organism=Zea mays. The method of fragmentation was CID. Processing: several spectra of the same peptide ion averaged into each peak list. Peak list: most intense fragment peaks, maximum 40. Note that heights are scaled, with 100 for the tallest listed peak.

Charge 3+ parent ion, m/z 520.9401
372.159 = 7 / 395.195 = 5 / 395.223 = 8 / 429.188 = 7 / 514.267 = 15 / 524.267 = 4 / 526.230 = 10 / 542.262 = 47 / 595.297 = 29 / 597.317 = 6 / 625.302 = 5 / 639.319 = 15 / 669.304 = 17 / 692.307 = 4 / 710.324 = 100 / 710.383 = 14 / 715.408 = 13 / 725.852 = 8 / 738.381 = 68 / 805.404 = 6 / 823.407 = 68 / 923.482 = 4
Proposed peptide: FSHGLPVLDAETFK
Conf.: 99%
Modifications: none
Explained intensity: 87%
Bond coverage: 9 of 13
Order not shown by the fragments: F1-H3, T12-K14
Fragment matches:
372.159 = 7 = b3 / 395.195 = 5 = int. SHGL / 395.223 = 8 = y3 / 429.188 = 7 = b4 / 514.267 = 15 = a5 / 524.267 = 4 = y4 / 526.230 = 10 = none / 542.262 = 47 = b5 / 595.297 = 29 = y5 / 597.317 = 6 = none / 625.302 = 5 = b12-H2O(2+) / 639.319 = 15 = b6 / 669.304 = 17 = none / 692.307 = 4 = y6-H2O / 710.324 = 100 = y6 / 710.383 = 14 = a7 / 715.408 = 13 = none / 725.852 = 8 = none / 738.381 = 68 = b7 / 805.404 = 6 = y7-H2O / 823.407 = 68 = y7 / 923.482 = 4 = none